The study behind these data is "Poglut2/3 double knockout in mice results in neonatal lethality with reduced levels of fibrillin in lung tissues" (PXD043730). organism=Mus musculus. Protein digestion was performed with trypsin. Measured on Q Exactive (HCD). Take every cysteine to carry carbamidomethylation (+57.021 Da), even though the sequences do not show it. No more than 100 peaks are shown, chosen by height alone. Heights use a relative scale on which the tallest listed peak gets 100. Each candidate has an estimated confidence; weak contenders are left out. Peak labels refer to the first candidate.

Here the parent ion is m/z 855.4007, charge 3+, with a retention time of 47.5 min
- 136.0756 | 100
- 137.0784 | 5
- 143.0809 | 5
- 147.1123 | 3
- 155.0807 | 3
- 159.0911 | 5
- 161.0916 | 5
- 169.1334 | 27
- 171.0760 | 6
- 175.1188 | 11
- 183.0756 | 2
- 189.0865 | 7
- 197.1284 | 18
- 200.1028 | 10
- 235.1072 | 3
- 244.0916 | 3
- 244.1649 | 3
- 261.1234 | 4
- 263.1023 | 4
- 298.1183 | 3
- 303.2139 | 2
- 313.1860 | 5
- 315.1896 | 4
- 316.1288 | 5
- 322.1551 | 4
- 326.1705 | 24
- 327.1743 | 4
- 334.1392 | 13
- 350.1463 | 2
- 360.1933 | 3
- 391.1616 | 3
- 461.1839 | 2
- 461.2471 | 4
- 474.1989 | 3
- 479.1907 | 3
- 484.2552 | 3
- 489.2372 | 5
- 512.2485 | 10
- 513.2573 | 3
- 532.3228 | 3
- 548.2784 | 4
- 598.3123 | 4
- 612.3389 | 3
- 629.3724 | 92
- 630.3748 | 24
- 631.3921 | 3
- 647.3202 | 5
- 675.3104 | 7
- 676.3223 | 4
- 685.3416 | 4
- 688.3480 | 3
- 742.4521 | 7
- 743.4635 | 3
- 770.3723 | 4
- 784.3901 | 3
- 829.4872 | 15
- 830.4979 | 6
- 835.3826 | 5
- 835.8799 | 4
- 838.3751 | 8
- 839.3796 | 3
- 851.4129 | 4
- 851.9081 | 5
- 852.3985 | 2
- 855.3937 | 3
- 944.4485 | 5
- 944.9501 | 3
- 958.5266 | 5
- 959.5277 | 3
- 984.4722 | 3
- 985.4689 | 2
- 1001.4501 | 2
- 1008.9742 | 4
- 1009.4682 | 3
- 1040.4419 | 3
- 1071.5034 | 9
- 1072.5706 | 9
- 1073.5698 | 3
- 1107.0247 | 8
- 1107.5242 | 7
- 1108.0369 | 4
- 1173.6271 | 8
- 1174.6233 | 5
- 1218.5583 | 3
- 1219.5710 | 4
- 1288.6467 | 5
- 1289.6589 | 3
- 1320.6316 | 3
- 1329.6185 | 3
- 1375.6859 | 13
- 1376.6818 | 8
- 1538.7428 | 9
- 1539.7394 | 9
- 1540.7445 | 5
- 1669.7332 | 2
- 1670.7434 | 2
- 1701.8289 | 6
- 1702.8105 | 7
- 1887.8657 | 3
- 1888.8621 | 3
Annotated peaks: 136.0756 = imm Y; 137.0784 = imm Y M+1; 159.0911 = imm W; 161.0916 = a2; 169.1334 = int PV-CO; 171.0760 = b2-H2O; 175.1188 = y1; 189.0865 = b2; 197.1284 = int PV; 244.0916 = int NE; 261.1234 = int YP; 298.1183 = int EW-H2O; 303.2139 = y2; 315.1896 = y5^2+; 316.1288 = int EW; 326.1705 = int PVE; 327.1743 = int PVE M+1; 334.1392 = b3-H2O; 360.1933 = int YPV; 461.1839 = int EWY-H2O; 479.1907 = int EWY; 489.2372 = int YPVE; 512.2485 = int PVEW; 532.3228 = y4; 548.2784 = b5; 612.3389 = y5-NH3; 629.3724 = y5; 630.3748 = y5 M+1; 675.3104 = int PVEWY; 688.3480 = y12^2+; 742.4521 = y6; 829.4872 = y7; 830.4979 = y7 M+1; 838.3751 = int PVEWYY; 839.3796 = int PVEWYY M+1; 851.4129 = y14^2+; 851.9081 = y14^2+ M+1; 944.4485 = y15^2+; 944.9501 = y15^2+ M+1; 958.5266 = y8; 959.5277 = y8 M+1; 1008.9742 = y16^2+; 1009.4682 = y16^2+ M+1; 1072.5706 = y9; 1073.5698 = y9 M+1; 1107.0247 = y18^2+; 1107.5242 = y18^2+ M+1; 1173.6271 = y10; 1174.6233 = y10 M+1; 1288.6467 = y11; 1289.6589 = y11 M+1; 1375.6859 = y12; 1376.6818 = y12 M+1; 1538.7428 = y13; 1539.7394 = y13 M+1; 1540.7445 = y13 M+2; 1701.8289 = y14; 1887.8657 = y15; 1888.8621 = y15 M+1
Proposed sequence: STYPVEWYYSDTNESIPTQKR
Conf.: 99%
PTMs: none | Elemental formula: C115H166N28O39 | Theoretical neutral mass: 2563.1867 Da | Share of listed intensity explained: 79% | Species: Mus musculus
Likely also present: FDQTFSAEWHQWK, charge 2, m/z 855.39; its peaks: 147.1123 = y1; 263.1023 = b2; 391.1616 = b3; 461.2471 = y3; 598.3123 = y4; 784.3901 = y5; 984.4722 = y7; 1071.5034 = y8